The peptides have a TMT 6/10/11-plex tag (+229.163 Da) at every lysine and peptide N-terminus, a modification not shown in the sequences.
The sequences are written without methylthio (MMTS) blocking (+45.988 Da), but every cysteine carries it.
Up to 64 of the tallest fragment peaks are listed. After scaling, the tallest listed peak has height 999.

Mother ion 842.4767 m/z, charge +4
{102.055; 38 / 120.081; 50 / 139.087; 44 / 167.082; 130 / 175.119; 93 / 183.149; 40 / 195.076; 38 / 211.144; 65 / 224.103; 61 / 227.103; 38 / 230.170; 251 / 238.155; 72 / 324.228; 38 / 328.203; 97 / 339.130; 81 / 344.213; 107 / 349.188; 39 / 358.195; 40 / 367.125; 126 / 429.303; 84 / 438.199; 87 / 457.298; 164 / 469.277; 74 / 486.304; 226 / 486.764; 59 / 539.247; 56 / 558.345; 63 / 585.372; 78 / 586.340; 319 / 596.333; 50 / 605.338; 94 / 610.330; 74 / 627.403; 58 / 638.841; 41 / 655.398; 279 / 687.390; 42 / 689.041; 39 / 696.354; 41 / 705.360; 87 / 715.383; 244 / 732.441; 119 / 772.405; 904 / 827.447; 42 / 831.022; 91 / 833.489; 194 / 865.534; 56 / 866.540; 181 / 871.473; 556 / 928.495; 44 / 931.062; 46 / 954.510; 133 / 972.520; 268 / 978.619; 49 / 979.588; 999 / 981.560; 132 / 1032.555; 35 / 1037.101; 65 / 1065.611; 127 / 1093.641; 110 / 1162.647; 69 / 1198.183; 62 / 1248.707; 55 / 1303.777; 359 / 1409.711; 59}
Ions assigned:
102.055,immonium E
120.081,immonium F
139.087,internal S(-18.01)P-CO
167.082,internal S(-18.01)P
175.119,y1
183.149,internal PL-CO
211.144,internal PL
224.103,internal S(-18.01)PG
227.103,internal PE
230.170,tag ion
324.228,internal PLI
339.130,internal S(-18.01)PGD
344.213,b1
429.303,a2
457.298,b2
469.277,y4-NH3
486.304,y4
558.345,a3
585.372,y5
586.340,b3
655.398,internal PEAK
687.390,a4
715.383,b4
732.441,y6
772.405,b5
831.022,y12++
833.489,y7
865.534,internal PEAKPL
866.540,y13++
871.473,b6
931.062,y14++
954.510,b7-H2O
972.520,b7
979.588,y15++
1032.555,b16++
1037.101,y16++
1065.611,y17++
1093.641,y9
1198.183,y20++
1248.707,y21++
1303.777,y11
1409.711,b12
Likeliest peptide: NLEEGVTVS(-18.01)PGDPEAKPLIFTFVPTLR
Confidence: probable, 85%
Calculated mass: 3365.8641 Da
Error: +4.0 ppm
Matched intensity: 83%
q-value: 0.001
Protein match: Isoform 4 of Muscular LMNA-interacting protein (Mlip, Q5FW52-4)
Neutral mass: 3365.878 Da
Residues the ladder does not order: V8-P10, P17-L18, I19-F20, P24-L26

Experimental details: Organism: Mus musculus. Tissue proteins extracted, trypsin digested, TMT 10-plex labeled and pooled; acetyl-lysine immunoaffinity enrichment, then TiO2 phosphopeptide enrichment of flow-through; 2D nanoLC-MS/MS on Dionex UltiMate 3000 with Orbitrap Fusion Lumos, MS2 quantification. Sample details: strain: C57BL/6J; material: quadriceps muscle; extract: TiO2 phosphopeptide enrichment (acetyl-lysine flow-through); sex: male; mixed groups: young, aged, aged + Corylin, pooled reference. Digestion was done with trypsin. The mass spectrometer was Orbitrap Fusion Lumos.